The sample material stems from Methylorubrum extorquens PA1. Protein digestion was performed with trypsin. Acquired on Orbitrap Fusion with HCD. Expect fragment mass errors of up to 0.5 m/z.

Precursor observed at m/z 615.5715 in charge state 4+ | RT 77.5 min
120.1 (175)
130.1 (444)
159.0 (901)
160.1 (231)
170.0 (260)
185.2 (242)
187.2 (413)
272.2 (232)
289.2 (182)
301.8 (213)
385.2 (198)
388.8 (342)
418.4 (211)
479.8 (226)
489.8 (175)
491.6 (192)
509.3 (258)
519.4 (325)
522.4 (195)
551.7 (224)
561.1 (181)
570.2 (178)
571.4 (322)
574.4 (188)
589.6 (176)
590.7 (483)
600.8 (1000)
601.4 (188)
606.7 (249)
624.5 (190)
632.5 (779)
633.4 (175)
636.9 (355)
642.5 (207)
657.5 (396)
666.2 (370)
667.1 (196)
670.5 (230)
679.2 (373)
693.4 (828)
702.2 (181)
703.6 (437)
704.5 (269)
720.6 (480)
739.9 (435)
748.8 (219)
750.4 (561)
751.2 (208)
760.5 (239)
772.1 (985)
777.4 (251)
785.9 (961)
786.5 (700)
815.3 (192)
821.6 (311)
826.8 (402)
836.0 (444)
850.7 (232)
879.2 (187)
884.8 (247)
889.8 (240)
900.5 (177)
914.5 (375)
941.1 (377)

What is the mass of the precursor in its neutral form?
2458.257 Da, where the mass equals 4 times (m/z − 1.00728).

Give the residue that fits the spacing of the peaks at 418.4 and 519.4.
Taking the difference yields 101.0, in agreement with threonine (T), residue mass 101.0.

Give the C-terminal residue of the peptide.
K, that is, lysine.

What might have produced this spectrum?
ADFRPEAVRETLNAWALTEAAK
Conf.: very strong, 99%

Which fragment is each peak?
imm(F): 120.1
imm(W): 159.0
b2: 187.2
y3: 289.2
y4: 418.4
y5: 519.4
y6: 632.5
y6 isotope: 633.4
b11^2+: 636.9
y18^3+: 657.5
b12^2+: 693.4
y7: 703.6
b13^2+: 750.4
b21^3+: 772.1
b14^2+: 785.9
b15^2+: 879.2
y8: 889.8
b16^2+: 914.5

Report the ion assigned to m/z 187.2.
That's b2 at m/z 187.2, in other words the first 2 residues (AD), charge 1+.

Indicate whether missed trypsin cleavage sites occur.
The chain stayed uncut after R9, which makes 1.

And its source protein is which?
Valine--tRNA ligase (valS, A0AAX3WGP4), residues 618 to 639.

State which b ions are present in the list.
b2, b11, b12, b13, b14, b15, b16 and b21.